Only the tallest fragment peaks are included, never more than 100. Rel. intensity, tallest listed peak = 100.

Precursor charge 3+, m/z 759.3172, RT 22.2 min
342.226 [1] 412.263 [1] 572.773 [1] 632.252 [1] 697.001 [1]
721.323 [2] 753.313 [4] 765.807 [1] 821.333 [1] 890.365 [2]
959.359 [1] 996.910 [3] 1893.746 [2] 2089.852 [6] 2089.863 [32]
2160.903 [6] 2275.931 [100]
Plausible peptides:
* DAPVDHLGTEHC(cam)Y(ph)DSSAPPK | likely
* DAPVDHLGTEHC(cam)YDSS(ph)APPK | unlikely
Too few site-determining ions to place the modification firmly.
Observed mass: 2274.930 Da
Matched peaks, taking the likeliest candidate:
| m/z | ion |
|---|---|
| 753.313 | parent-H2O+++ |
| 821.333 | y14++ |
| 959.359 | b17-H2O++ |
| 996.910 | y17++ |
| 1893.746 | y16 |
| 2089.863 | y18 |
| 2160.903 | y19 |
| 2275.931 | parent |

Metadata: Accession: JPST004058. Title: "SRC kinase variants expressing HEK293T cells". This one is from Homo sapiens. Sample details: strain: HEK293T; material: cell lysate; extract: TiO2 phosphopeptide enrichment. The peptides come from proteins digested with trypsin.